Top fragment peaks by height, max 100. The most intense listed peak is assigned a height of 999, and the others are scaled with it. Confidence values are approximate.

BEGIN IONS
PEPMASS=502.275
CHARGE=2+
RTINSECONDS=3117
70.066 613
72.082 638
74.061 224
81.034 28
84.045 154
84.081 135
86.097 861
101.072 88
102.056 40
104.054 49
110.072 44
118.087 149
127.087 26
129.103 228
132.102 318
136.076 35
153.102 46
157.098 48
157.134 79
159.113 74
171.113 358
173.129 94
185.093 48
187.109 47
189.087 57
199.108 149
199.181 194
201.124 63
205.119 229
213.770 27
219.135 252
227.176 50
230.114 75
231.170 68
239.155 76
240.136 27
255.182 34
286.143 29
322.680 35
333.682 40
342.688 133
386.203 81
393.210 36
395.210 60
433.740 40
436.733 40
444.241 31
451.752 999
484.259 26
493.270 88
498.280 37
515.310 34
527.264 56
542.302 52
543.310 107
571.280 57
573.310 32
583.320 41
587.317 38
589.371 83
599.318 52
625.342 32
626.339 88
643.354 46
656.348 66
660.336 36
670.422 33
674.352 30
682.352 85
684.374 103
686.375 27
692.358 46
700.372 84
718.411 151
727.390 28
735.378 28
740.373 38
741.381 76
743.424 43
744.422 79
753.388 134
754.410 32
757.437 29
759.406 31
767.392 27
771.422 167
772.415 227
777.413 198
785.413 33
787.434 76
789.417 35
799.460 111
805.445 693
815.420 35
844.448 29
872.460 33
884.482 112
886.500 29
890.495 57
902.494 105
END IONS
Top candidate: TPSERITSL (confident)
PTMs: none
Formula: C42H74N12O16
Calculated monoisotopic mass: 1002.5346 Da
Intensity explained: 54%
Bonds covered: 8 of 8
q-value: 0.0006
Protein: Vacuolar protein sorting-associated protein 18 homolog (VPS18, Q9P253)
Position in protein: 52-60
Observed mass: 1002.535 Da
Annotated peaks: 70.066 (imm. P); 74.061 (a1); 84.045 (imm. E-18); 86.097 (imm. L/I); 102.056 (imm. E); 132.102 (y1); 157.098 (int(PS-28)); 171.113 (a2); 185.093 (int(PS)); 189.087 (int(TS)); 199.108 (b2); 201.124 (y2-18); 219.135 (y2); 286.143 (b3); 333.682 (b6-18(2+)); 342.688 (b6(2+)); 393.210 (b7(2+)); 436.733 (b8(2+)); 451.752 (y8(2+)); 493.270 (p-18(2+)); 571.280 (b5); 583.320 (int(PSERI)); 589.371 (y5); 684.374 (b6); 718.411 (y6); 767.392 (b7-18); 785.413 (b7); 787.434 (y7-18); 805.445 (y7); 872.460 (b8); 884.482 (y8-18); 902.494 (y8)

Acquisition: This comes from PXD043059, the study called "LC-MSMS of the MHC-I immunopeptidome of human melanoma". This one is from Homo sapiens. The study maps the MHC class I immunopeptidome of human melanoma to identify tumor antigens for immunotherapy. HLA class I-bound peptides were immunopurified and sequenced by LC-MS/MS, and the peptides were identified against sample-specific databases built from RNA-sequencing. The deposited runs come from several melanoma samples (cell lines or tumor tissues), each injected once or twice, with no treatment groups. The sample: extract: MHC class I immunoprecipitated peptides. Peptides analyzed as is, no protease digest. Spectra from orbitrap.